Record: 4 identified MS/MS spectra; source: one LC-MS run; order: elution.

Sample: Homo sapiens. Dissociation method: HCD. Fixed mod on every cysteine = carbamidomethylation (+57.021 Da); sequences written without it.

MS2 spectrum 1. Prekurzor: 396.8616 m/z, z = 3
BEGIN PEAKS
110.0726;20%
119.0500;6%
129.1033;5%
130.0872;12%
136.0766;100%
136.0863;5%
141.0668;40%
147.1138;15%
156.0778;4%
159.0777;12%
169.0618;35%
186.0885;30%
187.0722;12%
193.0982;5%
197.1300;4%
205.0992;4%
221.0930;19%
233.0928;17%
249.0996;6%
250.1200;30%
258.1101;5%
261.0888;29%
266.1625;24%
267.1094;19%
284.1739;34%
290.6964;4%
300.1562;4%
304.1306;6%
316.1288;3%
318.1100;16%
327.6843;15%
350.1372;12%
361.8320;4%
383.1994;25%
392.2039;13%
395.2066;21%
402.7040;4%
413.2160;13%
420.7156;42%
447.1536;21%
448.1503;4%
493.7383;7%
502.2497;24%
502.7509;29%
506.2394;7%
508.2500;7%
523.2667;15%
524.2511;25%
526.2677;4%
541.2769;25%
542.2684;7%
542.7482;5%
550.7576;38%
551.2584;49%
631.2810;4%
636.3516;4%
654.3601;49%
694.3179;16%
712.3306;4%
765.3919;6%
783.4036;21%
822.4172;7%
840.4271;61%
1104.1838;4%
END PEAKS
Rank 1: ANYGELQEHK, probability 99%
Formula: C51H77N15O18; Monoisotopic mass: 1187.5571 Da; Order not fixed by the main ion series: A1-N2
Assignments:
110.0726  immonium H
129.1033  y1-H2O
130.0872  y1-NH3
136.0766  immonium Y
147.1138  y1
159.0777  internal GE-CO
169.0618  b2-NH3
186.0885  b2
187.0722  internal GE
193.0982  internal YG-CO
221.0930  internal YG
249.0996  internal EH-H2O
258.1101  internal QE
266.1625  y2-H2O
267.1094  internal EH
284.1739  y2
300.1562  internal GEL
327.6843  y5++
350.1372  internal YGE
383.1994  y6-H2O++
392.2039  y6++
395.2066  y3-H2O
413.2160  y3
420.7156  y7++
493.7383  y8-NH3++
502.2497  y8++
502.7509  y8++ isotope
523.2667  y4-H2O
524.2511  y4-NH3
541.2769  y4
550.7576  y9-NH3++
551.2584  y9-NH3++ isotope
631.2810  b6-NH3
636.3516  y5-H2O
654.3601  y5
765.3919  y6-H2O
783.4036  y6
822.4172  y7-H2O
840.4271  y7

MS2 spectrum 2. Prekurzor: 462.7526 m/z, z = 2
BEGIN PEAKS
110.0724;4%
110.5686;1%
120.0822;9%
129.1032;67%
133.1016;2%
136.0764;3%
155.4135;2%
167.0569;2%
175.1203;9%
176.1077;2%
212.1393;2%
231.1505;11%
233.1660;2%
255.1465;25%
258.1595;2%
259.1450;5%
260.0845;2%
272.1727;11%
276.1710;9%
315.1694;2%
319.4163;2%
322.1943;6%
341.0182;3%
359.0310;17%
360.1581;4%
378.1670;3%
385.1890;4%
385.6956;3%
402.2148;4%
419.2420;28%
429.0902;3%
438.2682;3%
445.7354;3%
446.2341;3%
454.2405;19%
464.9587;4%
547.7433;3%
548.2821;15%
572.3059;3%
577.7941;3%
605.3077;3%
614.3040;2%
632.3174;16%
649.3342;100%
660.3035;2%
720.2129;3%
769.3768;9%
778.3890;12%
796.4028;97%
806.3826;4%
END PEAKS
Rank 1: KFTEFPR, probability 99%
Formula: C44H65N11O11; Monoisotopic mass: 923.4865 Da; Order not fixed by the main ion series: none
Assignments:
120.0822  immonium F
175.1203  y1
255.1465  y2-NH3
258.1595  b2-H2O
259.1450  b2-NH3
272.1727  y2
276.1710  b2
360.1581  internal FTE-H2O
378.1670  internal FTE
402.2148  y3-NH3
419.2420  y3
454.2405  p-NH3++
548.2821  y4
649.3342  y5
778.3890  y6-H2O
796.4028  y6

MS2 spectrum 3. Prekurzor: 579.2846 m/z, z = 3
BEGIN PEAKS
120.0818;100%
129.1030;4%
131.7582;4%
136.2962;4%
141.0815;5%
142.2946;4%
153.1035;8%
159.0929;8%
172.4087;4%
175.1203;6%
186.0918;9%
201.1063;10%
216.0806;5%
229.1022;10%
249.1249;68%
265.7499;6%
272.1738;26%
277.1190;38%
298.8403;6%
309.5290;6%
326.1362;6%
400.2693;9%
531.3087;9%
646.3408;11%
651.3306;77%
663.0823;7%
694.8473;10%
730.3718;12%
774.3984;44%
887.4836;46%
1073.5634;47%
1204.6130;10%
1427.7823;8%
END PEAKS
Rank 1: FEASPMWLQDMKPR, probability 99%
Formula: C78H118N20O21S2; Monoisotopic mass: 1734.8222 Da; Order not fixed by the main ion series: F1-E2
Assignments:
120.0818  immonium F
159.0929  immonium W
175.1203  y1
201.1063  internal PM-CO
229.1022  internal PM
249.1249  a2
272.1738  y2
277.1190  b2
400.2693  y3
531.3087  y4
646.3408  y5
651.3306  y10++
694.8473  y11++
730.3718  y12++
774.3984  y6
887.4836  y7
1073.5634  y8
1204.6130  y9

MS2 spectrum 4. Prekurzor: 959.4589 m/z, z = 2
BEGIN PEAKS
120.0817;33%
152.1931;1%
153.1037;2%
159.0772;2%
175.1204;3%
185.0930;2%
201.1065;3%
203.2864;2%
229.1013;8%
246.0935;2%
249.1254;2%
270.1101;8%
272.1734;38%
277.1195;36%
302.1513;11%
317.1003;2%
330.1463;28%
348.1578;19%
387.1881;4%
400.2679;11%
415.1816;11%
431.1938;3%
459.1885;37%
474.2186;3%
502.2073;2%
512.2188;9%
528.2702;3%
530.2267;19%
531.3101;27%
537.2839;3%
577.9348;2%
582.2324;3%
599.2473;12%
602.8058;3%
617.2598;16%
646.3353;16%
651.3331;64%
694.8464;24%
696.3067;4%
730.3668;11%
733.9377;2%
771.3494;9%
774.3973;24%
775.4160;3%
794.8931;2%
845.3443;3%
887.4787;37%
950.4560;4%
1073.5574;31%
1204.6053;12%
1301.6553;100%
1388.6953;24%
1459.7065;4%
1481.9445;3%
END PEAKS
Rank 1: (pyro)-QAFEASPMWLQDMKPR, probability 99%
Formula: C86H128N22O24S2; Monoisotopic mass: 1916.8913 Da; Order not fixed by the main ion series: Q1-F3
Assignments:
120.0817  immonium F
159.0772  internal AS
175.1204  y1
185.0930  internal SP
201.1065  internal PM-CO
229.1013  internal PM
249.1254  internal FE-CO
272.1734  y2
277.1195  internal FE
302.1513  a3
330.1463  b3
348.1578  internal AFE
400.2679  y3
415.1816  internal PMW
431.1938  a4
459.1885  b4
512.2188  b5-H2O
528.2702  internal PMWL
530.2267  b5
531.3101  y4
537.2839  y8++
599.2473  b6-H2O
602.8058  y9++
617.2598  b6
646.3353  y5
651.3331  y10++
694.8464  y11++
696.3067  b7-H2O
730.3668  y12++
771.3494  internal PMWLQD
774.3973  y6
794.8931  y13++
845.3443  b8
887.4787  y7
950.4560  p-H2O++
1073.5574  y8
1204.6053  y9
1301.6553  y10
1388.6953  y11